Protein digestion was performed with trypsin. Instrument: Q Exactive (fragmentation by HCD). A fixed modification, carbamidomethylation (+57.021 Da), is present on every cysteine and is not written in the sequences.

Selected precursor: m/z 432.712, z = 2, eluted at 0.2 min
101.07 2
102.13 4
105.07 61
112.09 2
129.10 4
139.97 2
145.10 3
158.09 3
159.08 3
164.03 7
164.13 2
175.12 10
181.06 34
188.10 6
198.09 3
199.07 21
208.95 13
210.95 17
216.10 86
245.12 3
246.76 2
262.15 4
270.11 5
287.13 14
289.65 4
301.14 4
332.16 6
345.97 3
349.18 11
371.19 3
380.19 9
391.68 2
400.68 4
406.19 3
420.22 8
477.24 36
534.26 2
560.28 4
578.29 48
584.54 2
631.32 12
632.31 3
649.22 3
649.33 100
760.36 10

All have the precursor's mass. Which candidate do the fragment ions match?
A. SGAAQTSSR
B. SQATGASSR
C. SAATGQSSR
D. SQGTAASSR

B fits best. Count of matched b and y ions: 8 for A, 10 for B, 6 for C and 6 for D.

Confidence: almost certain
Marked peaks: 649.33 y7 | 216.10 b2 | 578.29 y6 | 477.24 y5 | 199.07 b2-NH3 | 287.13 b3 | 631.32 y7-H2O | 349.18 y3 | 760.36 y8-NH3 | 175.12 y1 | 380.19 y8-H2O²⁺ | 420.22 y4 | 188.10 a2 | 332.16 y3-NH3 | 270.11 b3-NH3 | 262.15 y2 | 560.28 y6-H2O | 289.65 y6²⁺ | 198.09 b2-H2O | 158.09 y1-NH3 | 159.08 int TG | 245.12 y2-NH3 | 101.07 imm Q | 112.09 imm R-NH3